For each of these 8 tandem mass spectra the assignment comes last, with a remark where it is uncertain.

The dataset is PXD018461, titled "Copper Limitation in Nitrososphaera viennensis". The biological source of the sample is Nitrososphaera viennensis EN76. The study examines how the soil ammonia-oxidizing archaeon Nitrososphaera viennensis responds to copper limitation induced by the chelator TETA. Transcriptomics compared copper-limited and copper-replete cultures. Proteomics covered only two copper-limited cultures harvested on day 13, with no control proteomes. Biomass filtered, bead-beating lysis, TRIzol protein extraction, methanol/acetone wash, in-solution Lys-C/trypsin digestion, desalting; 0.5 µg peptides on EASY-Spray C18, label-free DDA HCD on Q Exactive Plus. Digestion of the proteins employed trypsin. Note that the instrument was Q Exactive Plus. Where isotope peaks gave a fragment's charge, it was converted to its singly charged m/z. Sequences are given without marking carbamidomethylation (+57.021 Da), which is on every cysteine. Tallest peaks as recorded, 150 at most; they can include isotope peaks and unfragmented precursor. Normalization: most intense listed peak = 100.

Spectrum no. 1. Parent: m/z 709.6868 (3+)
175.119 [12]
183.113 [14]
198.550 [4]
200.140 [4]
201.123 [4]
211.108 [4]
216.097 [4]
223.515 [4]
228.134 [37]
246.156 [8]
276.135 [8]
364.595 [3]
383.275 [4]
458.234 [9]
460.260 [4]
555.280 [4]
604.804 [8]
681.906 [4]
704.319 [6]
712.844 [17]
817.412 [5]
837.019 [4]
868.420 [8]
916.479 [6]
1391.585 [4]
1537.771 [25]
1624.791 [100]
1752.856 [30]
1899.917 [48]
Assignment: LNFQSLTDTFQSLGDRER (0.90)
Intensity explained: 83%
Identified fragments:
1624.791  y14
1899.917  y16
228.134  b2
1752.856  y15
1537.771  y13
712.844  y12^2
183.113  int(SL-H2O)
175.119  y1
604.804  y10^2
276.135  int(FQ)
868.420  y15-NH3^2
460.260  y3
201.123  int(SL)
216.097  int(QS)
200.140  a2
211.108  b2-NH3

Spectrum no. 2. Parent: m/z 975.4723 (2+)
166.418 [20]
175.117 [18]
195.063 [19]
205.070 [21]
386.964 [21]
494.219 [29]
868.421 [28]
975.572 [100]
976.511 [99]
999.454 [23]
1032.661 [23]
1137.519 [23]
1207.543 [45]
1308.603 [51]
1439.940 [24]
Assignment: QADTLITAHMSVYNETR (0.90)
Intensity explained: 30%
Identified fragments:
1308.603  y11
1207.543  y10
868.421  y7
999.454  y8
175.117  y1

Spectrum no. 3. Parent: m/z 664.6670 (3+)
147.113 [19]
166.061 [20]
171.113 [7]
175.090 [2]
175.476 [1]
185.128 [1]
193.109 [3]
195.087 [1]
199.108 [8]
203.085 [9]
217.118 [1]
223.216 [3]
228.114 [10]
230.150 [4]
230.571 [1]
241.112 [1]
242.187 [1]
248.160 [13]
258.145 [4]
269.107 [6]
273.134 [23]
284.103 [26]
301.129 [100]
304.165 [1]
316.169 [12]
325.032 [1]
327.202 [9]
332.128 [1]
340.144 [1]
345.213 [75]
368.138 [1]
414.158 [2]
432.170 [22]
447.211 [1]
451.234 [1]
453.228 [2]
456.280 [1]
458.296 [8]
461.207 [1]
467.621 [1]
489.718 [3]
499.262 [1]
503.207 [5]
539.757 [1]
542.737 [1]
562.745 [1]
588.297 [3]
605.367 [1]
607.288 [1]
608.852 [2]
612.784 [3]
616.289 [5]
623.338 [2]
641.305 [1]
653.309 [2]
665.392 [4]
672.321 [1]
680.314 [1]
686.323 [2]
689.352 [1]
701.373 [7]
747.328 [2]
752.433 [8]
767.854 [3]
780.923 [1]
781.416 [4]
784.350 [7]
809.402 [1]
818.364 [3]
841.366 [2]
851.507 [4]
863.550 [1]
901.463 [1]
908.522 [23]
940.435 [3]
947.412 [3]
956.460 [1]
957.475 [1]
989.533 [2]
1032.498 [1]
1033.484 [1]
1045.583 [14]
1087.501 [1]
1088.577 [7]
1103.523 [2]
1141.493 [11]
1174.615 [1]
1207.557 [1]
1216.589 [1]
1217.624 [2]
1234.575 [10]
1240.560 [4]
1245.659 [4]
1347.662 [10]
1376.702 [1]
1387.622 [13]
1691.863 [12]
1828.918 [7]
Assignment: YHMALMAEHGVFFLPTK (0.99)
Intensity explained: 74%
Identified fragments:
301.129  b2
345.213  y3
273.134  a2
908.522  y8
432.170  b3
147.113  y1
1045.583  y9
248.160  y2
1387.622  b12
1691.863  y15
316.169  int(MAL)
1141.493  b10
203.085  int(MA)
327.202  y3-H2O
458.296  y4
752.433  y6
199.108  int(PT)
171.113  int(PT-CO)
1828.918  y16
269.107  int(HM)
616.289  b5
503.207  b4
1240.560  b11
851.507  y7
230.150  y2-H2O
1245.659  y11
947.412  b8
818.364  b7
588.297  a5
767.854  b13^2
623.338  y11^2
175.090  int(MA-CO)
453.228  int(HMAL)
747.328  b6
414.158  b3-H2O
185.128  int(AL)
304.165  int(GVF)
195.087  int(HG)
241.112  int(HM-CO)
340.144  int(HMA)
451.234  int(GVFF)
1174.615  y10
1376.702  y12
605.367  y5
332.128  int(MAE)
542.737  b9^2
447.211  int(MALM)
780.923  y14^2

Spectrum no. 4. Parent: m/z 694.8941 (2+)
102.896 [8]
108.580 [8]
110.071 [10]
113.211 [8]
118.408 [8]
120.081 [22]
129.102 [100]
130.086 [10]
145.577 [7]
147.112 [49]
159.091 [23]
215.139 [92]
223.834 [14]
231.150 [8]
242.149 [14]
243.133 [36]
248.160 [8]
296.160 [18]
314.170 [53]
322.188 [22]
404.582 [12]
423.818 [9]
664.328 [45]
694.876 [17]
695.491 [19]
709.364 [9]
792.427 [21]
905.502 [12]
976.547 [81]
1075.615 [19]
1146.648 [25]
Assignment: EIAVAIKGMSIEK (0.99)
Intensity explained: 73%
Identified fragments:
129.102  y1-H2O
215.139  a2
976.547  y9
314.170  b3
147.112  y1
664.328  y6
243.133  b2
1146.648  y11
792.427  y7
1075.615  y10
296.160  b3-H2O
242.149  int(AVA)
905.502  y8
130.086  y1-NH3

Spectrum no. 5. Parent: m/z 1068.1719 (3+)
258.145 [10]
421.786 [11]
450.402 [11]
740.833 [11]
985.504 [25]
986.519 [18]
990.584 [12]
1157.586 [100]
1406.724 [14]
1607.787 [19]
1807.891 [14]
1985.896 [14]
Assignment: ASGTYAHTSGTNTFTVSNTFTASATHTNVQK (0.60) / another sequence or form (0.40)
Identified fragments:
1157.586  y11
985.504  y9
740.833  b15-NH3^2
258.145  y2-NH3

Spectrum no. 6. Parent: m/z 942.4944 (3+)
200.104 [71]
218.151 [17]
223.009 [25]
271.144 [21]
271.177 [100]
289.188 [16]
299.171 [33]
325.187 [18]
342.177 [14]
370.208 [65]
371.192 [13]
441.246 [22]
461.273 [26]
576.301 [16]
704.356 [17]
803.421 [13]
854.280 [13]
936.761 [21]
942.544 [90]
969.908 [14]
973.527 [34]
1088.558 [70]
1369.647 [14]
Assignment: AAGVAAIDAIWQKVDDIDGLVQDATAAK (0.90)
Intensity explained: 69%
Identified fragments:
271.177  y3-H2O
200.104  b3
1088.558  y11
370.208  b5
973.527  y10
299.171  b4
461.273  y5
441.246  b6
218.151  y2
704.356  y7
576.301  y6
289.188  y3
371.192  int(AAID)
803.421  y8

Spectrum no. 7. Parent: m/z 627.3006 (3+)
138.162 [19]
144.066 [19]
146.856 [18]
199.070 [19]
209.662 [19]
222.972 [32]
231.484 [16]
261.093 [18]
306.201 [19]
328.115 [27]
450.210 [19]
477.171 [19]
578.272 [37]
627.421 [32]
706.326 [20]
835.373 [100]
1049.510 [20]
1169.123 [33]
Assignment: DTEMLIQTIEQQMSGR (0.90)
Intensity explained: 54%
Identified fragments:
835.373  y7
578.272  y5
328.115  b3-H2O
1049.510  y9
706.326  y6
450.210  y4
477.171  b4
199.070  b2-H2O

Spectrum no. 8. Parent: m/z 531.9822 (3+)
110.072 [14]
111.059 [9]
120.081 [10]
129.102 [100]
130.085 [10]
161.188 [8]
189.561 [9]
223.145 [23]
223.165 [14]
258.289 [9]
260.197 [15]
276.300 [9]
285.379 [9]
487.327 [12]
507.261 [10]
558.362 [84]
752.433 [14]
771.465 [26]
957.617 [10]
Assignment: IKVADGPAANVAQVLK (0.90)
Intensity explained: 66%
Identified fragments:
129.102  y1-H2O
558.362  y5
771.465  y7
260.197  y2
752.433  b8
487.327  y4
130.085  y1-NH3